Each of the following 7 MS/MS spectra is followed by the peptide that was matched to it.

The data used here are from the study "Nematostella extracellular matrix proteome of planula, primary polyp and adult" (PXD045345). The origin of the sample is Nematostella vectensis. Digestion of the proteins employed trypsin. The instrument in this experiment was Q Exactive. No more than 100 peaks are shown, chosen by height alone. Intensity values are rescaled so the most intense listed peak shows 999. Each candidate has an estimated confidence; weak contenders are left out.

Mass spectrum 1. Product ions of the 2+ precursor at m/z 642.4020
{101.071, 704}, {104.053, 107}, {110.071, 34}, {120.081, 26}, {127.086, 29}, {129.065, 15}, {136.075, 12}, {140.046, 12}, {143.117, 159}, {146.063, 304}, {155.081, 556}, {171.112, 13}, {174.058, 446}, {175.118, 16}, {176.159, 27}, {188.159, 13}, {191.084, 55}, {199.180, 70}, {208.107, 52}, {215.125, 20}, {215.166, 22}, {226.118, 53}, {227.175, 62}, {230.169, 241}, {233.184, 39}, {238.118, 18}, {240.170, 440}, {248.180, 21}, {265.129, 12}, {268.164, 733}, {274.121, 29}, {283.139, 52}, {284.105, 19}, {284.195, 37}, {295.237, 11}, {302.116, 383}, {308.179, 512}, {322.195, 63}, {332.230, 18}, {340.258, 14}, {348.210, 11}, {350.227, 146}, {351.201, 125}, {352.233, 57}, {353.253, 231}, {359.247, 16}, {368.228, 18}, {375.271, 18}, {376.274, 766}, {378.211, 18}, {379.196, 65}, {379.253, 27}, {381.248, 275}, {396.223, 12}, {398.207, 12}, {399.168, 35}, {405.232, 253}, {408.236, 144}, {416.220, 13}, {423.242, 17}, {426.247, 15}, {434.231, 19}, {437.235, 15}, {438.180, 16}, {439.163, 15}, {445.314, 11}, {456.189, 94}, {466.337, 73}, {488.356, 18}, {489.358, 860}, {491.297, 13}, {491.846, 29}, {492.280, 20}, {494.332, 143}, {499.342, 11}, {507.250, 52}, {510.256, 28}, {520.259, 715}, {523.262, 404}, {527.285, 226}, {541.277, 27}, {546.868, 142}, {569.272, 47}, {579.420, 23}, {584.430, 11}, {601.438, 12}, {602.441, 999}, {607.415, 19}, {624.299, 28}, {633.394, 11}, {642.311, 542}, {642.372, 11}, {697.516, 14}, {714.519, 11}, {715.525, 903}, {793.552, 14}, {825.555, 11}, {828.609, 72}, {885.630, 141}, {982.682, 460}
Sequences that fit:
1. (+42.01)-MQPGIILLK(+229.16) 99%
Monoisotopic mass: 1282.7886 Da | Observed mass: 1282.789 Da | Residues the ladder does not order: none
Identified fragments:
- 602.441: y3
- 715.525: y4
- 489.358: y2
- 376.274: y1
- 268.164: internal-PGI
- 101.071: immonium Q
- 155.081: internal-PG
- 982.682: y7
- 174.058: b1
- 302.116: b2
- 146.063: a1
- 381.248: internal-PGII
- 230.169: cleaved tag
- 143.117: internal-GI-CO
- 494.332: internal-PGIIL
- 885.630: y6
- 104.053: immonium M
- 456.189: b4
- 828.609: y5
- 199.180: internal-II-CO
- 227.175: internal-II
- 226.118: internal-QP
- 283.139: internal-QPG
- 569.272: b5
- 284.195: internal-GII
- 399.168: b3
- 491.846: y7^2+
- 127.086: internal-PG-CO
- 274.121: a2
- 541.277: a5
- 607.415: internal-PGIILL
- 284.105: b2-H2O
- 438.180: b4-H2O
- 359.247: y1-NH3
- 439.163: b4-NH3
- 697.516: y4-H2O
- 340.258: internal-IIL
- 171.112: internal-GI
- 396.223: internal-QPGI
- 584.430: y3-H2O
- 633.394: prec-H2O^2+

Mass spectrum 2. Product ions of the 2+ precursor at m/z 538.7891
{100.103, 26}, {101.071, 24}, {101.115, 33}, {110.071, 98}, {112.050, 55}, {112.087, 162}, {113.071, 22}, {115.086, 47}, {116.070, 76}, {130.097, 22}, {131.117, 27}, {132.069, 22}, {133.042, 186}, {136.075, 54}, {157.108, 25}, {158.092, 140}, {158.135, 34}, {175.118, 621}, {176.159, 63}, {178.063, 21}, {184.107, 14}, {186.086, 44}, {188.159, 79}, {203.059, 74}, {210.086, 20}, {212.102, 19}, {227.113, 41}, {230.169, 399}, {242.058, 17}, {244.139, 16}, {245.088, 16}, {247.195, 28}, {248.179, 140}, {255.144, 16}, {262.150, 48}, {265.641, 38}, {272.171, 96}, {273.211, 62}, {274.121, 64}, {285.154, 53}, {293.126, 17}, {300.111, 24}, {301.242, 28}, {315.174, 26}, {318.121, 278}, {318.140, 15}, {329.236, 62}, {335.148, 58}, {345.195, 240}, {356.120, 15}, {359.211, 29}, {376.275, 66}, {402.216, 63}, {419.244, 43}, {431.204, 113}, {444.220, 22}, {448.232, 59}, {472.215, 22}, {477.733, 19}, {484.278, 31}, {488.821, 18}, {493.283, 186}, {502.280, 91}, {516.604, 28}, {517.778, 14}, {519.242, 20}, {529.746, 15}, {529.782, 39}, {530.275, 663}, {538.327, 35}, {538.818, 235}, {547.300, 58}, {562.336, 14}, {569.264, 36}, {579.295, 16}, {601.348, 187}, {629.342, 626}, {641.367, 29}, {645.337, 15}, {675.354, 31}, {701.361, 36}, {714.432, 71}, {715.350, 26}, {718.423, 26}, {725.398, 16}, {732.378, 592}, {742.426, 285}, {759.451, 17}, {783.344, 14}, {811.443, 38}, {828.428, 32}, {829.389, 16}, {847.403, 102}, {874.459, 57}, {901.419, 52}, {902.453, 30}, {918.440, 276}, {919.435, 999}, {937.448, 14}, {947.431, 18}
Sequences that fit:
1. (+229.16)-DGQVLC(+57.02)R 99%
Monoisotopic mass: 1075.5647 Da | Observed mass: 1075.564 Da | Residues the ladder does not order: none
Identified fragments:
- 530.275: b3
- 629.342: b4
- 175.118: y1
- 732.378: y6
- 230.169: cleaved tag
- 742.426: b5
- 318.121: y2-NH3
- 345.195: b1
- 601.348: a4
- 133.042: immonium C(cam)
- 112.087: immonium R-NH3
- 158.092: y1-NH3
- 431.204: y3-NH3
- 502.280: a3
- 714.432: a5
- 274.121: internal-LC(+57.02)
- 402.216: b2
- 448.232: y3
- 547.300: y4
- 335.148: y2
- 874.459: a6
- 285.154: internal-GQV
- 186.086: internal-GQ
- 529.782: prec-H2O^2+
- 265.641: y4-NH3^2+
- 675.354: y5
- 902.453: b6
- 715.350: y6-NH3
- 157.108: y1-H2O
- 101.071: immonium Q
- 725.398: b5-NH3

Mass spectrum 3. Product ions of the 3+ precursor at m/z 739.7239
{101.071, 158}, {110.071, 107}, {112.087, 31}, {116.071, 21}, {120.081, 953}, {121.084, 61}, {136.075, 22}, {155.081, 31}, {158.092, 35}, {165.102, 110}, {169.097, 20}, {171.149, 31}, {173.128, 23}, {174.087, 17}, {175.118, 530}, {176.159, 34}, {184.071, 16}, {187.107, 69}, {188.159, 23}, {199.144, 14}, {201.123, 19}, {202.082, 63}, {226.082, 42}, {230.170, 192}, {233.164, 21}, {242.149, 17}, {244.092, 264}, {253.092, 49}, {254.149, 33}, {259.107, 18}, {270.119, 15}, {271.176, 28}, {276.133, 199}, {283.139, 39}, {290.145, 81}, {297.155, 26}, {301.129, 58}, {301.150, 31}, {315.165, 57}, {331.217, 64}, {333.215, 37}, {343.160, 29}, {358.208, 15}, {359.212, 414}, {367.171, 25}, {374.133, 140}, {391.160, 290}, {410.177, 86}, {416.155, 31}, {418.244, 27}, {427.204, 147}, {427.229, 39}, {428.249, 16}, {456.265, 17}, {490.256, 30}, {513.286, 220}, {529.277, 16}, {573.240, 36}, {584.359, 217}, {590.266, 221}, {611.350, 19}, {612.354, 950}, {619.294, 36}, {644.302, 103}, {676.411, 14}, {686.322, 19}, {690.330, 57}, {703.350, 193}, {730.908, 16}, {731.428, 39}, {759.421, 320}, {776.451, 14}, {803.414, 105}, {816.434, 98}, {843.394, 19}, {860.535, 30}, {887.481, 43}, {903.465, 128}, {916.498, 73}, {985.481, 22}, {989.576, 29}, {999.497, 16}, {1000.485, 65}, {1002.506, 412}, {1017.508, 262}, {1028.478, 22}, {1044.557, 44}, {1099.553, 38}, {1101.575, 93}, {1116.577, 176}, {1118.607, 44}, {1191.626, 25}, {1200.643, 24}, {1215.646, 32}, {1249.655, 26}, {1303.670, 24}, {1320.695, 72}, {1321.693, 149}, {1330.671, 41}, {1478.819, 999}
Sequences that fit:
1. (+229.16)-EPGVFQDVVNSLLYHDR 99%
Monoisotopic mass: 2216.1429 Da | Observed mass: 2216.150 Da | Residues the ladder does not order: none
Identified fragments:
- 120.081: immonium F
- 612.354: b4
- 175.118: y1
- 359.212: b1
- 1002.506: b7
- 759.421: b5
- 391.160: internal-FQD
- 244.092: internal-QD
- 1017.508: y8
- 590.266: y4
- 513.286: b3
- 584.359: a4
- 276.133: internal-FQ
- 703.350: y5
- 230.170: cleaved tag
- 1116.577: y9
- 101.071: immonium Q
- 427.204: y3
- 903.465: y7
- 110.071: immonium H
- 644.302: internal-PGVFQD
- 816.434: y6
- 1101.575: b8
- 410.177: y3-NH3
- 290.145: y2
- 1000.485: y8-NH3
- 331.217: a1
- 202.082: internal-NS
- 121.084: immonium F 13C
- 301.129: internal-YH
- 315.165: internal-NSL
- 253.092: internal-HD
- 887.481: b6
- 1330.671: y11
- 731.428: a5
- 283.139: internal-VNS-H2O
- 1099.553: y9-NH3
- 573.240: y4-NH3
- 158.092: y1-NH3
- 254.149: internal-PGV
- 1215.646: y10
- 301.150: internal-VNS
- 416.155: internal-YHD
- 155.081: internal-PG
- 171.149: internal-VV-CO
- 112.087: immonium R-NH3
- 343.160: internal-QDV
- 297.155: internal-NSL-H2O
- 1200.643: b9
- 173.128: internal-SL-CO
- 985.481: b7-NH3
- 136.075: immonium Y
- 201.123: internal-SL
- 686.322: y5-NH3
- 174.087: internal-NS-CO
- 456.265: b2
- 428.249: internal-NSLL
- 999.497: y8-H2O
- 529.277: internal-PGVFQ
- 184.071: internal-NS-H2O
- 199.144: internal-VV

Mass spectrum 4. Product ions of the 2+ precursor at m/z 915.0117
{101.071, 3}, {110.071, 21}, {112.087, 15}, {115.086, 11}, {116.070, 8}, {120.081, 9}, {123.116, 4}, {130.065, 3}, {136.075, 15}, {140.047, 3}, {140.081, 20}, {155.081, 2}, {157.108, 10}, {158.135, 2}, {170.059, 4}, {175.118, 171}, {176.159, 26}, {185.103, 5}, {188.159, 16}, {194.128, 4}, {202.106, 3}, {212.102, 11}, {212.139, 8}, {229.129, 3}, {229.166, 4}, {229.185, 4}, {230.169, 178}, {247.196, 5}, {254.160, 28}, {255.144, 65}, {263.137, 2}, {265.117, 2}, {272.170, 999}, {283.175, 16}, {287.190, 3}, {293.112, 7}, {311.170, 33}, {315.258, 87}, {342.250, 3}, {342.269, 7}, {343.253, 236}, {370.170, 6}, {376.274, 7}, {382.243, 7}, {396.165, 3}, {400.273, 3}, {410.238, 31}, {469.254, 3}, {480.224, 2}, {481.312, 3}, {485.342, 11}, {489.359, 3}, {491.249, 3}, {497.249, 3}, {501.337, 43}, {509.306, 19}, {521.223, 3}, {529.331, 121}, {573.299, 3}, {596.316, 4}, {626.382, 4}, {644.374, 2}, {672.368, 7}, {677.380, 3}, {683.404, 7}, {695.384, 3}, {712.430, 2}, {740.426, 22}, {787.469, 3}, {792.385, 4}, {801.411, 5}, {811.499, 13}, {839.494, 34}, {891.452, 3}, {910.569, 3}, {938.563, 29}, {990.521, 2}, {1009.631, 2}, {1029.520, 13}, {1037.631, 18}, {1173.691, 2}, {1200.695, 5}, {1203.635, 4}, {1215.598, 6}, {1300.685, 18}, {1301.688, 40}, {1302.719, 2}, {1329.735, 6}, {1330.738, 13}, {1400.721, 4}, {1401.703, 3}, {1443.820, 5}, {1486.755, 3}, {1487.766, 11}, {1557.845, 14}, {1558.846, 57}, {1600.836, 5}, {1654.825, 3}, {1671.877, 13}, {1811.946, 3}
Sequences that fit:
1. (+229.16)-LWPGGVVVYELDPR 99%
Monoisotopic mass: 1828.0086 Da | Observed mass: 1828.009 Da | Residues the ladder does not order: L11-D12
Identified fragments:
- 272.170: y2
- 343.253: b1
- 230.169: cleaved tag
- 175.118: y1
- 529.331: b2
- 315.258: a1
- 255.144: y2-NH3
- 501.337: a2
- 839.494: b6
- 311.170: internal-PGGV
- 410.238: internal-PGGVV
- 938.563: b7
- 254.160: y2-H2O
- 740.426: b5
- 509.306: internal-PGGVVV
- 1300.685: y12
- 1037.631: b8
- 112.087: immonium R-NH3
- 136.075: immonium Y
- 1557.845: b12
- 811.499: a6
- 212.102: internal-PGG
- 157.108: y1-H2O
- 683.404: b4
- 293.112: internal-YE
- 370.170: y3-NH3
- 1329.735: b10
- 1200.695: b9
- 1203.635: y11
- 626.382: b3
- 792.385: y6
- 910.569: a7
- 521.223: internal-YELD
- 491.249: internal-VVYE
- 1486.755: y13
- 891.452: y7
- 990.521: y8
- 1009.631: a8
- 263.137: internal-VY
- 265.117: internal-YE-CO
- 712.430: a5
- 155.081: internal-PG

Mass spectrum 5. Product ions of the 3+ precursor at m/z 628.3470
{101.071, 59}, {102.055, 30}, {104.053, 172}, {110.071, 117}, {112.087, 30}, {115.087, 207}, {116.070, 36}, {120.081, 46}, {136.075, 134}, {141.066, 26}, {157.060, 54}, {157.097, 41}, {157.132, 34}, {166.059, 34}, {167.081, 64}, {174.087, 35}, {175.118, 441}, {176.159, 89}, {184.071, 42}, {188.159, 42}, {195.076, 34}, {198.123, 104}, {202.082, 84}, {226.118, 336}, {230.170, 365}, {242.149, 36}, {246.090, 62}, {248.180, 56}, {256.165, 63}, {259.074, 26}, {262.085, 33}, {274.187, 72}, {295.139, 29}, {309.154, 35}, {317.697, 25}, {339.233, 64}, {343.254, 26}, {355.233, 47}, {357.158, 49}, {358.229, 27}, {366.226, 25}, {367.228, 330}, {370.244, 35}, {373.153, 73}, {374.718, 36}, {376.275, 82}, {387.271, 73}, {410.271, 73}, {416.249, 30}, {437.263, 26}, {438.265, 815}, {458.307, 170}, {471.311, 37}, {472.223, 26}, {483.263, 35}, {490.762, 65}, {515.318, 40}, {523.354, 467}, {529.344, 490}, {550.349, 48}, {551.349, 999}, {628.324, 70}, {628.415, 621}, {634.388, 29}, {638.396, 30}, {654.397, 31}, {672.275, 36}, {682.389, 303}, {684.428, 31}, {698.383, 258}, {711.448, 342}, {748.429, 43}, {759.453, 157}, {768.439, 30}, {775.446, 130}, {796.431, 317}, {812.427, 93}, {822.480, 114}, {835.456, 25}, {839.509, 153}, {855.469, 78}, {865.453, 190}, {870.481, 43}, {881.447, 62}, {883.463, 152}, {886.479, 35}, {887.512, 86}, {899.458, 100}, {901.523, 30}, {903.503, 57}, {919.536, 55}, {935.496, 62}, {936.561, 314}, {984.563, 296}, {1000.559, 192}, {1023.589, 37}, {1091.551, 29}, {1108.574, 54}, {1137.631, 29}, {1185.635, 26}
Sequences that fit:
1. (+229.16)-HAIMNSPQM(+15.99)VAALVR 98%
Monoisotopic mass: 1882.0120 Da | Observed mass: 1882.019 Da | Residues the ladder does not order: M9-V10
Identified fragments:
- 551.349: b3
- 438.265: b2
- 529.344: y5
- 523.354: a3
- 175.118: y1
- 230.170: cleaved tag
- 711.448: y7-CH4SO
- 226.118: internal-PQ
- 367.228: b1
- 796.431: b5
- 936.561: y9-CH4SO
- 682.389: b4
- 1000.559: y9
- 865.453: b6-H2O
- 104.053: immonium M
- 458.307: y4
- 839.509: y8-CH4SO
- 883.463: b6
- 775.446: y7
- 110.071: immonium H
- 198.123: internal-PQ-CO
- 202.082: internal-NS
- 855.469: a6
- 387.271: y3
- 410.271: a2
- 373.153: internal-PQM(+15.99)
- 274.187: y2
- 490.762: b7^2+
- 339.233: a1
- 256.165: internal-AAL
- 246.090: internal-MN
- 101.071: immonium Q
- 903.503: y8
- 1108.574: b8
- 355.233: internal-VAAL
- 184.071: internal-NS-H2O
- 1023.589: y10-CH4SO
- 242.149: internal-VAA
- 370.244: y3-NH3
- 886.479: y8-NH3
- 174.087: internal-NS-CO
- 654.397: a4
- 112.087: immonium R-NH3
- 768.439: a5
- 1137.631: y11-CH4SO
- 1091.551: b8-NH3
- 472.223: internal-PQM(+15.99)V

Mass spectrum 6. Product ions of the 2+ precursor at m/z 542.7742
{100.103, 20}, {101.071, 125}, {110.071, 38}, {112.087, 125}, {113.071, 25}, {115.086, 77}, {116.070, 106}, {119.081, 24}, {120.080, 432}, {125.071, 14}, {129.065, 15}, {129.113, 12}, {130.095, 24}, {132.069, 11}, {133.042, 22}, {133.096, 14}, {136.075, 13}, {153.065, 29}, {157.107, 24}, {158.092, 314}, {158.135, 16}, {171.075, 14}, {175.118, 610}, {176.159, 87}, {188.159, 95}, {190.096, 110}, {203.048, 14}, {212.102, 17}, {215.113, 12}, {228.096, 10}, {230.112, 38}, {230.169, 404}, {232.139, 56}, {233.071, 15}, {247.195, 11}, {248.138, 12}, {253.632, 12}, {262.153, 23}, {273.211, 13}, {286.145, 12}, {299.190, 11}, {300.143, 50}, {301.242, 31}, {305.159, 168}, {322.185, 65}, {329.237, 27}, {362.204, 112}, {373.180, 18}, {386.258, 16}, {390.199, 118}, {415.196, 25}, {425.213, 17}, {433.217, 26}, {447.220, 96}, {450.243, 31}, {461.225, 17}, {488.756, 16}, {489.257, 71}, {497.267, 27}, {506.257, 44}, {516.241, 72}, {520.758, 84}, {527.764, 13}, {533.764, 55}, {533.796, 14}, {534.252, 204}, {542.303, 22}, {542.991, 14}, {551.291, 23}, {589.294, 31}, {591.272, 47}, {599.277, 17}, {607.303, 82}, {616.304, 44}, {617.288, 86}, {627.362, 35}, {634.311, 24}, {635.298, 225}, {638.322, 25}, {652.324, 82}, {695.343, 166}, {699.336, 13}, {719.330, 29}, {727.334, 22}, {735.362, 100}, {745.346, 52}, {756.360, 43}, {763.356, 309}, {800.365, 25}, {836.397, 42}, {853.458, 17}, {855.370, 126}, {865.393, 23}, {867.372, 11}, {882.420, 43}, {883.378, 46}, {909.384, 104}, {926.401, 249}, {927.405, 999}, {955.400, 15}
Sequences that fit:
1. (+229.16)-C(+57.02)GSTQFR 99%
Monoisotopic mass: 1083.5334 Da | Observed mass: 1083.534 Da | Residues the ladder does not order: none
Identified fragments:
- 175.118: y1
- 120.080: immonium F
- 230.169: cleaved tag
- 158.092: y1-NH3
- 763.356: b5
- 635.298: b4
- 534.252: b3
- 305.159: y2-NH3
- 695.343: y6
- 101.071: immonium Q
- 112.087: immonium R-NH3
- 390.199: b1
- 362.204: a1
- 735.362: a5
- 447.220: b2
- 617.288: b4-H2O
- 607.303: a4
- 516.241: b3-H2O
- 322.185: y2
- 533.764: prec-H2O^2+
- 745.346: b5-H2O
- 506.257: a3
- 230.112: internal-TQ
- 450.243: y3
- 433.217: y3-NH3
- 638.322: y5
- 157.107: y1-H2O
- 551.291: y4
- 133.042: immonium C(cam)
- 212.102: internal-TQ-H2O
- 129.113: immonium R

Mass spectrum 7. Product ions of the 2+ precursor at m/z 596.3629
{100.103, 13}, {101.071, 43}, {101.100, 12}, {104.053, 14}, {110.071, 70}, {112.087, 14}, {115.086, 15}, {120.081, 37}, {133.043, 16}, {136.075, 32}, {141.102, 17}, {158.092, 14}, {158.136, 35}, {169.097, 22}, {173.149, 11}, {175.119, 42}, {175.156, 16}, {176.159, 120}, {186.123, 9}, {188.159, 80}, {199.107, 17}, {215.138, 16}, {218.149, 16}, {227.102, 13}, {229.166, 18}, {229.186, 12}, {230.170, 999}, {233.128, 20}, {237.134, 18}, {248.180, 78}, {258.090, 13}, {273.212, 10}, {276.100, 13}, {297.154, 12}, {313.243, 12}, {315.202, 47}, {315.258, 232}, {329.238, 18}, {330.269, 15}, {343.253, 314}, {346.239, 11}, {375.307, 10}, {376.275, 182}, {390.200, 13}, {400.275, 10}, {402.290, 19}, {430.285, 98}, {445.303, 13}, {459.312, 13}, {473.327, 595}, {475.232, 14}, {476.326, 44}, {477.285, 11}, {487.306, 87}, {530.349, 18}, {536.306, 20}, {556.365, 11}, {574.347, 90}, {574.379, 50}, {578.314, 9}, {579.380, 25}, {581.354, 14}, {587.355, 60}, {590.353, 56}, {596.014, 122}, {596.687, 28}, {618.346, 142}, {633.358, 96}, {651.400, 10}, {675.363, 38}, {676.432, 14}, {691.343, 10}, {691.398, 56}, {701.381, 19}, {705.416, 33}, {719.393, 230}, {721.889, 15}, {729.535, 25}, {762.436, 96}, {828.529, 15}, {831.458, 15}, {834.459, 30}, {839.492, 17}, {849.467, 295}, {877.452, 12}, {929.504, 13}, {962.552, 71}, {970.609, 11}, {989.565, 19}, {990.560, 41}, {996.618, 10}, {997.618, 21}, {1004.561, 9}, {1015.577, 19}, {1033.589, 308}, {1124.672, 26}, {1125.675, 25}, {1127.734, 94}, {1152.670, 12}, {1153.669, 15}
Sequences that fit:
1. (+229.16)-ISGMTPK(+229.16) 99%
Monoisotopic mass: 1190.7099 Da | Observed mass: 1190.711 Da | Residues the ladder does not order: none
Identified fragments:
- 230.170: cleaved tag
- 473.327: y2
- 343.253: b1
- 849.467: y6
- 315.258: a1
- 719.393: b5
- 376.275: y1
- 618.346: b4
- 430.285: b2
- 762.436: y5
- 487.306: b3
- 587.355: prec-H2O^2+
- 590.353: a4
- 691.398: a5
- 574.379: y3
- 705.416: y4
- 701.381: b5-H2O
- 402.290: a2
- 199.107: internal-TP
- 831.458: y6-H2O
- 104.053: immonium M
- 276.100: internal-SGM
- 258.090: internal-SGM-H2O
- 459.312: a3
- 556.365: y3-H2O